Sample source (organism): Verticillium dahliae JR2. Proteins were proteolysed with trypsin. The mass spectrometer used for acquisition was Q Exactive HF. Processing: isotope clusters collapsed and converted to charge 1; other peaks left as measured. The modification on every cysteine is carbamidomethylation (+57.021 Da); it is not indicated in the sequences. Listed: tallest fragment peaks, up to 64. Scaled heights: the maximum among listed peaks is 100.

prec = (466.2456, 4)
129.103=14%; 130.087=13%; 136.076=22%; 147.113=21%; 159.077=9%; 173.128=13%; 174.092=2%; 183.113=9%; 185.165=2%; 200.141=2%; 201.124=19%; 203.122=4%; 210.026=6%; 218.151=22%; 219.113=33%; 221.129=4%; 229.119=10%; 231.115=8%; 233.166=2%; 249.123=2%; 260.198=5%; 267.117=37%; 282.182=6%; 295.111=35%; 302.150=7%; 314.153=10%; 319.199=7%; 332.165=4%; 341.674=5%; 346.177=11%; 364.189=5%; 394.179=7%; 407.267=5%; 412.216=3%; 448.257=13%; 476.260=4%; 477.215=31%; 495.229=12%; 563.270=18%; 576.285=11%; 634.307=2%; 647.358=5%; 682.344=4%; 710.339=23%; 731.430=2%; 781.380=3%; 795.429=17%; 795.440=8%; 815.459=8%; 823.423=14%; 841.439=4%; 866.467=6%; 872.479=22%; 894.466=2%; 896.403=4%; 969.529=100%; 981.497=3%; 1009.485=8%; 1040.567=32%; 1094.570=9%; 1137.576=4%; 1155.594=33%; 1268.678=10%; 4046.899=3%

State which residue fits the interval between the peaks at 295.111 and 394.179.
Spacing 99.068 -> valine (V), residue mass 99.068.

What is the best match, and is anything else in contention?
YMVTVIDAPGHRDFIK - almost certain, 99%

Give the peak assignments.
y1-H2O 129.103
y1-NH3 130.087
immonium Y 136.076
y1 147.113
int(VT-CO) 173.128
int(VT-H2O) 183.113
int(VT) 201.124
int(MV-CO) 203.122
int(ID) 229.119
int(MV) 231.115
y2 260.198
a2 267.117
b2 295.111
int(MVT-H2O) 314.153
int(MVT) 332.165
b3 394.179
y3 407.267
y8-H2O 2+ 476.260
b4-H2O 477.215
b4 495.229
int(PGHRD) 563.270
b5-H2O 576.285
int(PGHRDF) 710.339
y6 815.459
y15-NH3 2+ 841.439
y7 872.479
y8 969.529
y9 1040.567
y10-H2O 1137.576
y10 1155.594
y11 1268.678

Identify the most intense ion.
The identity of the m/z 969.529 peak is y8: the last 8 residues (PGHRDFIK), charge 1+.

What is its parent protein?
Elongation factor 1-alpha (BJF96_g9814, A0AA44WCG4), residues 99 to 114 (not unique: other genes encoding it, 1).